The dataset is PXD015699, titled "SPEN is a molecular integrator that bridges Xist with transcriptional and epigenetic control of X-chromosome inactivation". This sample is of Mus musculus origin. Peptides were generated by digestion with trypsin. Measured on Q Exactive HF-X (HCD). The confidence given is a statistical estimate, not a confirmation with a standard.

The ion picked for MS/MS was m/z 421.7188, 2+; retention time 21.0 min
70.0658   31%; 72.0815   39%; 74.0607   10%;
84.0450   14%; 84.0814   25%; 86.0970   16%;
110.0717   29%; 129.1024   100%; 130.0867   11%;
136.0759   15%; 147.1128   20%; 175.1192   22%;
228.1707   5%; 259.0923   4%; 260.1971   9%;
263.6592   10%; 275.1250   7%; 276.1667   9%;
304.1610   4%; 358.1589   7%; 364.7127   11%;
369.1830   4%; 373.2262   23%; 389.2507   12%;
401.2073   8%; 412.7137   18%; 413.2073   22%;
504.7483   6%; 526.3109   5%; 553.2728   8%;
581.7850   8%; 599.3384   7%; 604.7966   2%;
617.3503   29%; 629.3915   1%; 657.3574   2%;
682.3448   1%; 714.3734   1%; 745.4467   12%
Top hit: QGMHLTR, secure
Modifications: none; Elemental formula: C34H59N13O10S; Precursor error: +0.2 ppm; Explained intensity: 30%; Observed mass: 841.423 Da; Stretches of unproven order: none
What each peak is:
ion	m/z
imm. T	74.0607
imm. Q-NH3	84.0450
imm. L/I	86.0970
imm. H	110.0717
y1+	175.1192
y4++	263.6592
y2+	276.1667
y3+	389.2507
parent-H2O++	412.7137
parent-NH3++	413.2073
y4+	526.3109
y5+	657.3574
y6+	714.3734